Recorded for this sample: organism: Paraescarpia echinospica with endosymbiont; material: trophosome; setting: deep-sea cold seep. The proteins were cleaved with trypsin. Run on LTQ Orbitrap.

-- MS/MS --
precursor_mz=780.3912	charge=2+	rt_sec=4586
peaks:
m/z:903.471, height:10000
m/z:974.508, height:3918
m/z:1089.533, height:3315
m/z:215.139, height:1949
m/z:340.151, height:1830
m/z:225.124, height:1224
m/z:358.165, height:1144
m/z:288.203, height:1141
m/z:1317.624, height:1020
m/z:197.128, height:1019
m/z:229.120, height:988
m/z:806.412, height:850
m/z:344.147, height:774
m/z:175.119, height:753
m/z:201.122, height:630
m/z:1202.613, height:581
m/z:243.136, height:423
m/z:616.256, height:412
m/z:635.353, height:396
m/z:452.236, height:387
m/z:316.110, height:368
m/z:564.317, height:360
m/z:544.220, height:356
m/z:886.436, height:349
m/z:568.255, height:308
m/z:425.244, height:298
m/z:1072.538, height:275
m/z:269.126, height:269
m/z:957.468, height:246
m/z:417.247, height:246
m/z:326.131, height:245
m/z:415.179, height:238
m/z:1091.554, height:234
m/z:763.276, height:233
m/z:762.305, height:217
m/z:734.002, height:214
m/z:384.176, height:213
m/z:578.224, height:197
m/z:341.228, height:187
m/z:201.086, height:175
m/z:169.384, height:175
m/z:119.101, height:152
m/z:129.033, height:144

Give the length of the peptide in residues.
Its length is 14 residues.

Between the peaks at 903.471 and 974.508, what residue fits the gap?
The gap is 71.037, which matches alanine (A), residue mass 71.037.

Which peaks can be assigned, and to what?
* 175.12 = y1
* 288.20 = y2
* 417.25 = y3
* 564.32 = y4
* 635.35 = y5
* 806.41 = y7
* 903.47 = y8
* 452.24 = y8++
* 974.51 = y9
* 1089.53 = y10
* 1202.61 = y11
* 1317.62 = y12
* 243.14 = b2
* 358.17 = b3
* 886.44 = y8-NH3
* 957.47 = y9-NH3
* 225.12 = b2-H2O
* 340.15 = b3-H2O
* 568.26 = b5-H2O
* 215.14 = a2
* 201.12 = int LD-CO
* 229.12 = int LD
* 269.13 = int PGN
* 344.15 = int DLD

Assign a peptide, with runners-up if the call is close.
- ELDLDAPGNAFELR	confident, 99%

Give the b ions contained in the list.
b2 and b3.